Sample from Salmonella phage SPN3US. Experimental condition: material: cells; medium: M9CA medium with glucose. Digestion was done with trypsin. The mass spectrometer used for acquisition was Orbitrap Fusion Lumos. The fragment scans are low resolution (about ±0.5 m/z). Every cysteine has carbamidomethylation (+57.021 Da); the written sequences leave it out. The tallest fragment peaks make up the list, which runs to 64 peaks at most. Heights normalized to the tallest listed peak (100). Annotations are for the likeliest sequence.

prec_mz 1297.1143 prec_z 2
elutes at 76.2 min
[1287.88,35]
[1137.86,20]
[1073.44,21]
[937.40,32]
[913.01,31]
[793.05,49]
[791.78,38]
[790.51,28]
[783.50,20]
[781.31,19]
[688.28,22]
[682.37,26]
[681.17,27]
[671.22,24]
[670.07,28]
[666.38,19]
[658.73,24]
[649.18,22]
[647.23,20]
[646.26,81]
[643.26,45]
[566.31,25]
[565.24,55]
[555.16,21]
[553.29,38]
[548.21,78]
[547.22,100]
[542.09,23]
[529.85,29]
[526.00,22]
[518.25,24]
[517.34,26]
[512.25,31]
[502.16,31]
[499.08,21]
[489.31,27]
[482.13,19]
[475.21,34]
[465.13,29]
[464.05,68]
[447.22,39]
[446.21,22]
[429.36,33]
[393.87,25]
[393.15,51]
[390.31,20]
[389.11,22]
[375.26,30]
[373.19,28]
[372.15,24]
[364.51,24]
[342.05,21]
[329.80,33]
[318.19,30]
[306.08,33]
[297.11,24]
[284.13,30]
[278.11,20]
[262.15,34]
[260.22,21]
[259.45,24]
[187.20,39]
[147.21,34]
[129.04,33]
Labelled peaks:
| m/z | ion |
|---|---|
| 147.21 | y(1) |
| 389.11 | y(3) |
| 517.34 | y(4) |
| 646.26 | y(5) |
| 790.51 | y(7) |
| 937.40 | y(8) |
| 129.04 | y(1)-H2O |
| 372.15 | y(3)-NH3 |
| 284.13 | b(3)-H2O |
| 512.25 | b(5)-H2O |
| 187.20 | a(2) |
| 373.19 | a(4) |
| 1287.88 | p-H2O 2+ |
| 647.23 | y(5) isotope |
Top hit: TLSVEQNYDKWYEFGSEQEIK
Match confidence: confident
Not ruled out: none
Formula: C117H169N27O40
Error: +4.6 ppm
Bonds covered: 6 of 20
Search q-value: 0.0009
Residues whose order the peaks leave open: T1-E13, G15-S16, E19-I20